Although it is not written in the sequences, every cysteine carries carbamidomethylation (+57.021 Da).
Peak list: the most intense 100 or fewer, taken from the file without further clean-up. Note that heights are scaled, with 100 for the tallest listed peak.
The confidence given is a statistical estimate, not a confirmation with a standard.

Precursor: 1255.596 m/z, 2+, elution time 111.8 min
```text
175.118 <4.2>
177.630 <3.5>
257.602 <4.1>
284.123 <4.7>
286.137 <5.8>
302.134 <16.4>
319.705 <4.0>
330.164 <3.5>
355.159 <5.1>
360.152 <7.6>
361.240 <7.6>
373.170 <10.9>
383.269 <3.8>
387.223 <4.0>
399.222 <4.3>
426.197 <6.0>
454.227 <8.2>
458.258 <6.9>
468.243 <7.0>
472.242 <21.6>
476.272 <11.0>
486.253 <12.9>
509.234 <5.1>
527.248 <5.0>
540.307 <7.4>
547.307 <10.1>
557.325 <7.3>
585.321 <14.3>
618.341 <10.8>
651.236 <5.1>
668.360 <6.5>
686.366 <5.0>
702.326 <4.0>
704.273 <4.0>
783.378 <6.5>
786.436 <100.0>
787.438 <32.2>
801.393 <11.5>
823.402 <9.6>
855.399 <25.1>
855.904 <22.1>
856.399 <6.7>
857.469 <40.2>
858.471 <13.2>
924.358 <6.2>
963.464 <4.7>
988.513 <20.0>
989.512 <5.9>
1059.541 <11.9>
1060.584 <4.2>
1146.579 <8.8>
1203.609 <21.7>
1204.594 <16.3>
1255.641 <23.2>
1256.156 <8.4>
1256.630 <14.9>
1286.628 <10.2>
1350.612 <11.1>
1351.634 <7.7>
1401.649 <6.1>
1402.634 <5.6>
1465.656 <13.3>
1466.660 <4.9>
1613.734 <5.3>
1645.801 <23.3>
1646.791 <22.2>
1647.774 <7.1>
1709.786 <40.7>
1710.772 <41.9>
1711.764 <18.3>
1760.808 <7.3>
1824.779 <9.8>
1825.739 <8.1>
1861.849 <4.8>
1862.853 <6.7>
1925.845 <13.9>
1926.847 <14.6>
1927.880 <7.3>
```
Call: VSDLGITDPFDM[+15.9949]GSAMAPAAADTIK
ID confidence: firm, 99%
Modifications: oxidation on M12; Bonds covered: 17 of 24; Protein match: Stage V sporulation protein AD (BATR1942_09985, A0ABM5LYG5); Protein's organism: Bacillus atrophaeus; Residues whose order the peaks leave open: V1-D3, L4-G5, P9-F10, P18-A19, T23-K25
Labelled peaks: 284.123 b3-H2O, 286.137 int. DLG, 302.134 b3, 330.164 int. ITD, 360.152 int. DPF, 361.240 y3, 373.170 int. SDLG, 399.222 int. DLGI, 426.197 int. PAAAD, 454.227 b5-H2O, 458.258 y4-H2O, 472.242 b5, 476.272 y4, 527.248 int. PAAADT, 547.307 y5, 557.325 a6, 585.321 b6, 618.341 y6, 668.360 b7-H2O, 686.366 b7, 783.378 b8-H2O, 786.436 y8, 787.438 y8 M+1, 801.393 b8, 855.399 y17^2+, 855.904 y17^2+ M+1, 856.399 y17^2+ M+2, 857.469 y9, 858.471 y9 M+1, 988.513 y10, 989.512 y10 M+1, 1059.541 y11, 1146.579 y12, 1203.609 y13, 1286.628 y14-CH4SO, 1350.612 y14, 1465.656 y15, 1466.660 y15 M+1, 1709.786 y17, 1760.808 y18-CH4SO, 1824.779 y18, 1861.849 y19-CH4SO, 1862.853 y19-CH4SO M+1, 1925.845 y19, 1926.847 y19 M+1

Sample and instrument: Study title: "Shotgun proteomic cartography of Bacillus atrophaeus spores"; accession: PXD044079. Sample origin: Bacillus atrophaeus ATCC 9372. Experimental condition: strain: ATCC 9372; material: spores; extract: SDS-PAGE single band, trypsin digest. Proteolysis: trypsin. Spectra were acquired on Q Exactive HF.